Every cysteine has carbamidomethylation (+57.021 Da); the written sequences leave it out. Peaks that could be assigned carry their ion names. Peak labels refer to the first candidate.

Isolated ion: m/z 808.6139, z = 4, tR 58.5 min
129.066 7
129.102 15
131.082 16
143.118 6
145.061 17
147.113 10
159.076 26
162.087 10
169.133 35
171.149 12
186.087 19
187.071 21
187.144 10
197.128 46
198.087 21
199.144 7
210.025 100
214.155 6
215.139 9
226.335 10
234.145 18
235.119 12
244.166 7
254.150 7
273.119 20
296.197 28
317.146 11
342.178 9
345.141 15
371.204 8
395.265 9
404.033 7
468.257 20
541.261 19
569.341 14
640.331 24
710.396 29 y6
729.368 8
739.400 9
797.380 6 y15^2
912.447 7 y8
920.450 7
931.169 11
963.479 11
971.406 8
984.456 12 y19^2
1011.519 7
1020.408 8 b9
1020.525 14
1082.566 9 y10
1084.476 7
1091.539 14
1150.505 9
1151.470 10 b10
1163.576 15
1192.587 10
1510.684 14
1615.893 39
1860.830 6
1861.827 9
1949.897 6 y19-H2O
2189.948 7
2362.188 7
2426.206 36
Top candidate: STSENKEEDMLSGTETDASHGLSDPNLNPR (confidence 60%)
Neutral mass: 3230.426 Da

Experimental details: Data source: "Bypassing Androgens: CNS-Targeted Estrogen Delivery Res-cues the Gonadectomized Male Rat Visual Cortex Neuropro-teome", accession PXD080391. Derived from Rattus norvegicus. Protein digestion was performed with trypsin. Instrument for these spectra: Orbitrap Exploris 480.